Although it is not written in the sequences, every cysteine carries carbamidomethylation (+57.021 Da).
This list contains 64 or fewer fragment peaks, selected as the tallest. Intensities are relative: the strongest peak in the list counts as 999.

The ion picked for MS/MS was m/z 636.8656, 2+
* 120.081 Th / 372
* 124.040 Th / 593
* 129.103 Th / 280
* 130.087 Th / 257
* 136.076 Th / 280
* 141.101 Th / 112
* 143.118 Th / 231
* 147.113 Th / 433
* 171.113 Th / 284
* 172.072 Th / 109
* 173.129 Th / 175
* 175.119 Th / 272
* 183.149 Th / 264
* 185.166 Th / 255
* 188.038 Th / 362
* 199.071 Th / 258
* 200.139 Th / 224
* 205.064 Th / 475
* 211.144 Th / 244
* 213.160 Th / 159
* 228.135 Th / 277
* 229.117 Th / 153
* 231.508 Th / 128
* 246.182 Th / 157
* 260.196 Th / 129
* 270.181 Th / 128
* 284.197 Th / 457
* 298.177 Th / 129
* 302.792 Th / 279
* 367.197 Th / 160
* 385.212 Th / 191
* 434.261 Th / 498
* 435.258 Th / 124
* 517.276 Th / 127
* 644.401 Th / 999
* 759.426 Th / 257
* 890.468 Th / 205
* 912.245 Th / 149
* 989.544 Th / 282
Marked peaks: 129.103 = y1-H2O, 130.087 = y1-NH3, 143.118 = a2, 147.113 = y1, 171.113 = b2, 260.196 = y2, 270.181 = internal-GIV, 284.197 = b3, 298.177 = internal-PIS, 434.261 = y4, 644.401 = y6, 759.426 = y7, 890.468 = y8, 989.544 = y9
Proposed sequence: LGIVMDPISSIK (confidence 99%)
Error: +0.6 ppm
Bonds covered: 8 of 11
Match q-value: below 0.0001
From protein: Glutathione synthetase (gshB, B4EUS2)
Observed mass: 1271.717 Da
Order taken from the database: L1-G2, P7-I8

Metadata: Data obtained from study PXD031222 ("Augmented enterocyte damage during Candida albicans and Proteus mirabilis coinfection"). Species in the dataset: Candida albicans and Proteus mirabilis HI4320. Sample conditions: strain: HI4320; medium: KBM cell culture medium; treatment: none (unconditioned medium); time: 5 h. enzyme=trypsin. Spectra were acquired on Q Exactive HF.